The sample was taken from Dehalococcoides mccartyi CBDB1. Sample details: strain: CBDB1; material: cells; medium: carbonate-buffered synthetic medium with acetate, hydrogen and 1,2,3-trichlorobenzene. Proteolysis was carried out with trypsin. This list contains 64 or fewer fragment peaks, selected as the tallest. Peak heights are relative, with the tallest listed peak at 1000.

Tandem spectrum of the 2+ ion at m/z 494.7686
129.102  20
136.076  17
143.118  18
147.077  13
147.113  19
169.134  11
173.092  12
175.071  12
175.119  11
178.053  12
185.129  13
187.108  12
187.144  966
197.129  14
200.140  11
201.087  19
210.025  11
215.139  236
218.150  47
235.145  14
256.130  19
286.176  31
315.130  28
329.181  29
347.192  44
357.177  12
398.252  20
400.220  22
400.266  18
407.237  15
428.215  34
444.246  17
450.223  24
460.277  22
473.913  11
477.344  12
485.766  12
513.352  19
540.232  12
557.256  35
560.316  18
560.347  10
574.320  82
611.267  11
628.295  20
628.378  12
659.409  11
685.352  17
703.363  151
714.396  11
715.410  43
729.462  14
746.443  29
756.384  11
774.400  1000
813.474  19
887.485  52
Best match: TLAENIEAK (confident, 99%)
Modifications: none | Formula: C42H73N11O16 | Explained intensity: 84% | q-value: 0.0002 | Species: Dehalococcoides mccartyi | Residues the ladder does not order: none
Labelled peaks:
  147.113 y1
  218.150 y2
  347.192 y3
  460.277 y4
  574.320 y5
  703.363 y6
  774.400 y7
  887.485 y8
  444.246 y8 2+
  215.139 b2
  286.176 b3
  129.102 y1-H2O
  200.140 y2-H2O
  329.181 y3-H2O
  685.352 y6-H2O
  756.384 y7-H2O
  197.129 b2-H2O
  187.144 a2
  485.766 precursor-H2O 2+
  173.092 int. AE-CO
  185.129 int. LA
  201.087 int. AE
  315.130 int. AEN
  357.177 int. ENI
  428.215 int. LAEN